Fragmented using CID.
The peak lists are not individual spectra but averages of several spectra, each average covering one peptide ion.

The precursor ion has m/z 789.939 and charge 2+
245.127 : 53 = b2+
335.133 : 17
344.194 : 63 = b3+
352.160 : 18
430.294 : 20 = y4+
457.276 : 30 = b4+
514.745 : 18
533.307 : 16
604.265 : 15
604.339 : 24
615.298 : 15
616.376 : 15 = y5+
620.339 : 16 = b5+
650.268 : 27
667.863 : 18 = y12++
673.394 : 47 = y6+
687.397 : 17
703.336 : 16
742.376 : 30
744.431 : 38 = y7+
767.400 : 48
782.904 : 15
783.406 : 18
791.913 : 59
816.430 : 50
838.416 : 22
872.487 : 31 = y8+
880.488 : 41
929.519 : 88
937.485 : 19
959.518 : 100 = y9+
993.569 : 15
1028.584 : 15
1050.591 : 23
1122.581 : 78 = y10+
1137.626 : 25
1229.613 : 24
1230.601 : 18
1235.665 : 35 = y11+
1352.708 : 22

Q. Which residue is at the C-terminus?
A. K = lysine.

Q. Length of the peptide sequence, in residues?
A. Number of residues: 14.

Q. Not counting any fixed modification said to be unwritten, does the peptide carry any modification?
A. No, none to report.

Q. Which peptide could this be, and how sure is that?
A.
  MLVLYSQAGWLLGK (confidence 99%)

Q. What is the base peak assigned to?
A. For m/z 959.518, the assignment is y9+: the last 9 residues (SQAGWLLGK), charge 1+.